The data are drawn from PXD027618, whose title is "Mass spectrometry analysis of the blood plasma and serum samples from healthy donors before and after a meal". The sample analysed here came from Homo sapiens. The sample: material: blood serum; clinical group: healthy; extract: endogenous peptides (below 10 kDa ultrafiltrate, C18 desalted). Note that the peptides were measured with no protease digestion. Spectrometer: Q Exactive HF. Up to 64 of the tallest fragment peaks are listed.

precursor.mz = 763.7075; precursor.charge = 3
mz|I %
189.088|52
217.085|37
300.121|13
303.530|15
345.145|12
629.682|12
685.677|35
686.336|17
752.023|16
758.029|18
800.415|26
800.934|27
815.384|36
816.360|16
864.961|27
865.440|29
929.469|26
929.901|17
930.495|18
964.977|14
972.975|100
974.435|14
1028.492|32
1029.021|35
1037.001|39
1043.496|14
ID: SEQSEESVGGRVAERKQVENA
Conf.: 0.90
Mods: none
Molecular formula: C91H153N31O38
Error: +0.6 ppm
Cleavages seen: 5 of 20
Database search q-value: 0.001
Stretches of unproven order: S1-E2, S4-E5, E6-K16, V18-A21
Peak assignments: 189.088 [a2], 217.085 [b2], 345.145 [b3], 758.029 [prec-NH3+++], 864.961 [y16++], 865.440 [b16++], 929.469 [b17++]